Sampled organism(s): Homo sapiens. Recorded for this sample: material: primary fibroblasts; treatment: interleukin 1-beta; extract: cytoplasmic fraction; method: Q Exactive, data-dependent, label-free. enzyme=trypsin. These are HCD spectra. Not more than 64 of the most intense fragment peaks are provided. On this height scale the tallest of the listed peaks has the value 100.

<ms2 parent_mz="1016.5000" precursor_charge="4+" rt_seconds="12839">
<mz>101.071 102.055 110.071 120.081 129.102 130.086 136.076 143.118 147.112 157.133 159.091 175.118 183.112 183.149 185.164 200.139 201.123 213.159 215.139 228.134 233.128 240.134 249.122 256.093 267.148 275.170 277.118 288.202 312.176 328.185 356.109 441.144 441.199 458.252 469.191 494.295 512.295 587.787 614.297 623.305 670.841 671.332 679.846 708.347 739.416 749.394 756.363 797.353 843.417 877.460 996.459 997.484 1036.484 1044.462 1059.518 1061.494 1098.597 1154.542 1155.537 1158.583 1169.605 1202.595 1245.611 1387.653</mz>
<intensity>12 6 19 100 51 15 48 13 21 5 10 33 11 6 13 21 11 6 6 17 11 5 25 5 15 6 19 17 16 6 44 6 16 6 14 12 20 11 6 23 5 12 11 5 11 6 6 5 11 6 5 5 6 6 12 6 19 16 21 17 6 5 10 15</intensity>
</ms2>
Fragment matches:
120.081  immonium F
136.076  immonium Y
175.118  y1
623.305  b11++
200.139  a2
512.295  y4
110.071  immonium H
1158.583  y9
228.134  b2
312.176  y2
1387.653  y12
185.164  int. LV-CO
671.332  b12-NH3++
101.071  a1
679.846  b12++
739.416  y6
201.123  int. LS
183.112  int. LS-H2O
587.787  b10++
1245.611  b11
215.139  int. IT
1061.494  b9
1036.484  y19++
614.297  b11-H2O++
213.159  int. LV
1044.462  b9-NH3
102.055  immonium E
670.841  b12-H2O++
Putative IDs:
1. QVFAENKDEIALVLFGTDGTDNPLSGGDQYQNITVHR picked at isotope +1 (confidence 85%)
Calculated monoisotopic mass: 4060.9767 Da
Cleavages seen: 12 of 36
From protein: X-ray repair cross-complementing protein 5 (XRCC5, P13010)
Position in protein: 45-81
Taxon: Homo sapiens